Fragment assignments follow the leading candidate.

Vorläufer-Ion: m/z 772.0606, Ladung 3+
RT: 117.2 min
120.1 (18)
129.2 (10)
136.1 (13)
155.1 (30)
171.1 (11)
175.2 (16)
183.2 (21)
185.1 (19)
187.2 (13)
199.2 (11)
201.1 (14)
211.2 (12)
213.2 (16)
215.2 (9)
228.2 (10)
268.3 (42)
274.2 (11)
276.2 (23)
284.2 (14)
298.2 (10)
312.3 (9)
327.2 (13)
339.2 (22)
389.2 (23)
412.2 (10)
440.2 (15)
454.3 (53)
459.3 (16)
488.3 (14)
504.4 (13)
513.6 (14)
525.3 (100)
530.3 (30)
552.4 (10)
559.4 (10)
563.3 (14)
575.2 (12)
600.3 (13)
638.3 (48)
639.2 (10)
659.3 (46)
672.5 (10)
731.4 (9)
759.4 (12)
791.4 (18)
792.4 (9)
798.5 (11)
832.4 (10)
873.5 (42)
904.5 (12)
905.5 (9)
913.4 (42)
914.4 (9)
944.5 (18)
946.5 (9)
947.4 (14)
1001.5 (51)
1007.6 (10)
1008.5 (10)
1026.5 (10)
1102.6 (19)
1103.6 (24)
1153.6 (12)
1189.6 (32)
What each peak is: b2 at 155.1, y1 at 175.2, b3 at 268.3, y3-18 at 327.2, b4 at 339.2, b5 at 454.3, y4 at 459.3, b6 at 525.3, y5 at 530.3, b11(2+) at 563.3, b7 at 638.3, b7 13C at 639.2, y6 at 659.3, b8 at 798.5, y8 at 873.5, b9 at 913.4, b9 13C at 914.4, y9 at 944.5, y10 at 1001.5, b10 at 1026.5, y11 at 1102.6, y12 at 1189.6
Top candidate: [+26.0157]-AGLADAIC[+57.0215]DLVSTGATLEANGLR
Estimated confidence: 90%
Calculated mass: 2313.1635 Da | Precursor error: -1.5 ppm | Share of listed intensity explained: 55% | Bonds covered: 18 of 22 | Stretches of unproven order: A1-G2, T16-L17, N20-L22

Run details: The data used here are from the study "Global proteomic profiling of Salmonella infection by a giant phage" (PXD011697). Sample conditions: organism: Salmonella enterica serovar Typhimurium; material: cells; medium: M9CA medium with glucose. Enzyme: trypsin. Acquired on Orbitrap Fusion Lumos. Fragment masses are of low resolution, good to about 0.5 m/z.